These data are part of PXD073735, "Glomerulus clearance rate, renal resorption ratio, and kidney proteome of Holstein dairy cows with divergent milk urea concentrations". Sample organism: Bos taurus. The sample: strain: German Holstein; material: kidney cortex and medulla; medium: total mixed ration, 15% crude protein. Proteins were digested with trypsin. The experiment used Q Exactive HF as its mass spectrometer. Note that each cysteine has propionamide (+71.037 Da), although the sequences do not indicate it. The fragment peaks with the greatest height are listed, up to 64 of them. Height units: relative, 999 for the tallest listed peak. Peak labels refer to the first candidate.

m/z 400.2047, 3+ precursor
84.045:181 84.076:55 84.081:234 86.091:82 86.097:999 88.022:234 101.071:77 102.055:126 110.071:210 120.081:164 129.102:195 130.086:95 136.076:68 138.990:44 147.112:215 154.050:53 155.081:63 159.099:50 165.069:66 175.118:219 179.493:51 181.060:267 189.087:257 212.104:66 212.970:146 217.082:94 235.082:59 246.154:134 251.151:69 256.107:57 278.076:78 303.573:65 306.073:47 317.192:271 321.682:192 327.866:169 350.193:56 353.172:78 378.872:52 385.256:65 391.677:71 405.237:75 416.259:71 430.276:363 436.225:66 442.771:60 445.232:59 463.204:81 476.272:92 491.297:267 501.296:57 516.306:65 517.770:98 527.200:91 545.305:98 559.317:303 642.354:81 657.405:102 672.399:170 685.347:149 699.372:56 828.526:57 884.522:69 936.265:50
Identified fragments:
ion	m/z
y1 +R	175.118
y2 +A	246.154
y3 +A	317.192
y3^2	159.099
y4 +L	430.276
y5 +E	559.317
y6 +L	672.399
y7^2 +H	405.237
b4	527.200
y9-NH3^2	517.770
b2-CH4SO	212.104
b4-CH4SO	463.204
precursor-CH4SO^3	378.872
Imm-E-H2O	84.045
Imm-L/I	86.097
Imm-Q	101.071
Imm-E	102.055
Imm-H	110.071
Rank 1: M[+15.9949]QNHLELAAR
ID confidence: near certain, 99%
Precursor mass error: -0.1 ppm
Explained intensity: 43%
Protein match: Mitochondrial inner membrane protein OXA1L (OXA1L, Q3SYV3)
Protein positions: 385-394
Stretches of unproven order: M1-N3
Apparently also in the isolation window: VGPELQR (2+, m/z 399.73): y3 416.259, y4 545.305, y5 642.354, y6 699.372